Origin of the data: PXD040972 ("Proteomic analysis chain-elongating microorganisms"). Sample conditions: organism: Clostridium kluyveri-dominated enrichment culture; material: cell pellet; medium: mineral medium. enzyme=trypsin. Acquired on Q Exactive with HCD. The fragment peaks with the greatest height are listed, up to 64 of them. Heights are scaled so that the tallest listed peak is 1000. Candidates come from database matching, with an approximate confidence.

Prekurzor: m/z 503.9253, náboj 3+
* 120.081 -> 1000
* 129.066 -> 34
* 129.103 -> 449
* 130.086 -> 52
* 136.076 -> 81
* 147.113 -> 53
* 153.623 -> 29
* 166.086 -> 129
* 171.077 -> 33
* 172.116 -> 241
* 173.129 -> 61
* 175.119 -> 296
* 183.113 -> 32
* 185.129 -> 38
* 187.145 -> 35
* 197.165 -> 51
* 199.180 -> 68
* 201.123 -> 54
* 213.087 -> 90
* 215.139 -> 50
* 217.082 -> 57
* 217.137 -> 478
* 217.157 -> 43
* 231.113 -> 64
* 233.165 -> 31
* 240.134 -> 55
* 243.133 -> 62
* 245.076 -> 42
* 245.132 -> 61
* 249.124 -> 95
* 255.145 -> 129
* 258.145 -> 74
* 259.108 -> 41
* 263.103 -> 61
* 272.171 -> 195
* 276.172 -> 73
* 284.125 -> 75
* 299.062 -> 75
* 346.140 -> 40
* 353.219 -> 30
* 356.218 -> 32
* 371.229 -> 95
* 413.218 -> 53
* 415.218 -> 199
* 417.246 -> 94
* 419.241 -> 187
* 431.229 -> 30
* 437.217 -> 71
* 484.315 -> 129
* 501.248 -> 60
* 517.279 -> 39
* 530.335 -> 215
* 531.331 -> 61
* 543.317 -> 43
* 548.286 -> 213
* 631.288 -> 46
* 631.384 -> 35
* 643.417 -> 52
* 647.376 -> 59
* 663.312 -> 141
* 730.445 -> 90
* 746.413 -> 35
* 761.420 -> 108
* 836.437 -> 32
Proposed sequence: KEIIFDTDEFPR, confident, 99%
Molecular formula: C69H104N16O22
Error: +2.0 ppm
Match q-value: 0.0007
Observed mass: 1508.754 Da
Residues whose order the peaks leave open: K1-E2
Annotated peaks:
* 120.081 = immonium F
* 175.119 = y1
* 215.139 = EI-CO internal
* 217.082 = DT internal
* 240.134 = b2-H2O
* 243.133 = EI internal
* 245.076 = DE internal
* 255.145 = y2-NH3
* 258.145 = b2
* 263.103 = FD internal
* 272.171 = y2
* 353.219 = b3-H2O
* 356.218 = EII internal
* 371.229 = b3
* 419.241 = y3
* 484.315 = b4
* 548.286 = y4
* 631.384 = b5
* 663.312 = y5
* 746.413 = b6